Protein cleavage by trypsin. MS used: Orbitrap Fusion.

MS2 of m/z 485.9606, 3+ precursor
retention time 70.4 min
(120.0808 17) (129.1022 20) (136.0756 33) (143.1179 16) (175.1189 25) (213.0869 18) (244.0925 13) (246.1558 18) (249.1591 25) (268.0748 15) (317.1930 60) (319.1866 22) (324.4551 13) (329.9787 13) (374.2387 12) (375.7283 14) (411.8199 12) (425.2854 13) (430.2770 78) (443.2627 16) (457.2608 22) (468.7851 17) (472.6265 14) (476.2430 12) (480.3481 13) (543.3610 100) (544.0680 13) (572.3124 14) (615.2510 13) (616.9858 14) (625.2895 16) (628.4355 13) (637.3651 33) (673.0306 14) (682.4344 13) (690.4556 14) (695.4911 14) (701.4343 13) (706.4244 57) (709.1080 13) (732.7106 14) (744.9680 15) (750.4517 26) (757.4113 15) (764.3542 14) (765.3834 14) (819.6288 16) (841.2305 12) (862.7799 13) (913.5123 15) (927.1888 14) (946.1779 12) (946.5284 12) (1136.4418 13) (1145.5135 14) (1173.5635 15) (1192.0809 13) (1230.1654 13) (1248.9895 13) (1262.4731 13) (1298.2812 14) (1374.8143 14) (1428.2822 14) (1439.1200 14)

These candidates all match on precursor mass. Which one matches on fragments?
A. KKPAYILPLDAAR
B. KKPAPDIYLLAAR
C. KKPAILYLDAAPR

KKPAPDIYLLAAR, labeled B. Number of matched b and y ions: 6 for A, 14 for B and 3 for C.

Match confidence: 99%
Peak annotations: [(543.3610, "y5"), (430.2770, "y4"), (317.1930, "y3"), (706.4244, "y6"), (637.3651, "b6"), (136.0756, "imm. Y"), (750.4517, "b7"), (175.1189, "y1"), (457.2608, "b8++"), (319.1866, "b6++"), (129.1022, "b2++"), (213.0869, "PD internal"), (246.1558, "y2"), (443.2627, "y12+++"), (913.5123, "b8"), (375.7283, "b7++"), (425.2854, "b4")]